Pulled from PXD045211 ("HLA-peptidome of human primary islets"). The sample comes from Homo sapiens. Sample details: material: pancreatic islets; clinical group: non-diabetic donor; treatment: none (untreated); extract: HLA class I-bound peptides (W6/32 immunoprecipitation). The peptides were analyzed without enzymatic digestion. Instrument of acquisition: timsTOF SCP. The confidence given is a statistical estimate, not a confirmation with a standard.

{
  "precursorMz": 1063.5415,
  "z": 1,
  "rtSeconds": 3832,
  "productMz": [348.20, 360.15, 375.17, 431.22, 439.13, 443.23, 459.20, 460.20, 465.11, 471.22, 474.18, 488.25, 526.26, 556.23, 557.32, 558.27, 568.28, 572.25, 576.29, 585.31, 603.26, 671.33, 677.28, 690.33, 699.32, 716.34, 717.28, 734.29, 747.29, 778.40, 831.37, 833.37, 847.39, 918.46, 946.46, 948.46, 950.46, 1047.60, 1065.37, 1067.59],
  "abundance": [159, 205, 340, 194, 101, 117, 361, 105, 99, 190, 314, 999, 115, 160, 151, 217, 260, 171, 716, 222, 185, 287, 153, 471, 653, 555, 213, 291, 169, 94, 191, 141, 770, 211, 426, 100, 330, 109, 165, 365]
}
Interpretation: LPYNPMMVV
Reliability: 0.99
Competing matches: none in contention
Mods: none
Formula: C49H78N10O12S2
Monoisotopic mass: 1062.5242 Da
Precursor mass error: +9.4 ppm
Bond coverage: 7 of 8
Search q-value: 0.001
Source protein: Segment polarity protein dishevelled homolog DVL-2 (DVL2, O14641)
Position in protein: 675-683
Taxon: Homo sapiens
Neutral mass: 1062.534 Da
Stretches of unproven order: P2-Y3
Identified fragments:
y3+: 348.20
int(PMM): 360.15
int(PYN): 375.17
int(PMMV): 459.20
b4-NH3+: 471.22
int(NPMM): 474.18
b4+: 488.25
a5+: 557.32
b5-NH3+: 568.28
y5+: 576.29
b5+: 585.31
int(PYNPM): 603.26
y6+: 690.33
b6-NH3+: 699.32
b6+: 716.34
int(PYNPMM): 734.29
b7+: 847.39
a8+: 918.46
b8+: 946.46
y8+: 950.46